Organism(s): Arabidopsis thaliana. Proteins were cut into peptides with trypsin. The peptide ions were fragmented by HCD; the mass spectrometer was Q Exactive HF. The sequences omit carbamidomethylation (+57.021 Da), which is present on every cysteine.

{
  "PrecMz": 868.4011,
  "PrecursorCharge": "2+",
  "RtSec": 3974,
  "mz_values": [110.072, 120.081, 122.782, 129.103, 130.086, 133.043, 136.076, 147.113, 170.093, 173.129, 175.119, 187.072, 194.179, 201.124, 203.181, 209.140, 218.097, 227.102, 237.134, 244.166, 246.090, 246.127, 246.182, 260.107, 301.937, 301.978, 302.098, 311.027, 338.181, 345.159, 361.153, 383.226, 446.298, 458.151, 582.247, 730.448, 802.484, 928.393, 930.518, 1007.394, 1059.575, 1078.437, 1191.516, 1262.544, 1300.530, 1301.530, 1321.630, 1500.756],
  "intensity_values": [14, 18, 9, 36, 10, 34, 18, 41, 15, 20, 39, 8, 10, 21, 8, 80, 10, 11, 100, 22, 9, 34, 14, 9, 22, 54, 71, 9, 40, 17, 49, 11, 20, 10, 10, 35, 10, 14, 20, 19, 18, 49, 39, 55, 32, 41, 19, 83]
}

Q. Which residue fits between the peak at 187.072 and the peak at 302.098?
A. The gap equals 115.026 and corresponds to aspartate (D), which has a residue mass of 115.027.

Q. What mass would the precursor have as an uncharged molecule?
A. Result 1734.788 Da; calc: (m/z − 1.00728) × 2.

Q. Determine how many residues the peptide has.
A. Length: 16 residues.

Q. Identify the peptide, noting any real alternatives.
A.
  GEDIDM[Oxidation]EEAGNISIVK (good)

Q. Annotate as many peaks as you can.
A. 129.103 [y1-H2O] | 130.086 [y1-NH3] | 147.113 [y1] | 187.072 [b2] | 246.182 [y2] | 302.098 [b3] | 446.298 [y4] | 730.448 [y7] | 930.518 [y9] | 1059.575 [y10] | 1321.630 [y12]

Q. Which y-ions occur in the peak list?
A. y1, y2, y4, y7, y9, y10 and y12.

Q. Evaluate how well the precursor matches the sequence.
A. Error in ppm: -6.1 (calculated m/z 868.4064).

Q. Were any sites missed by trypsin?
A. The peptide contains none.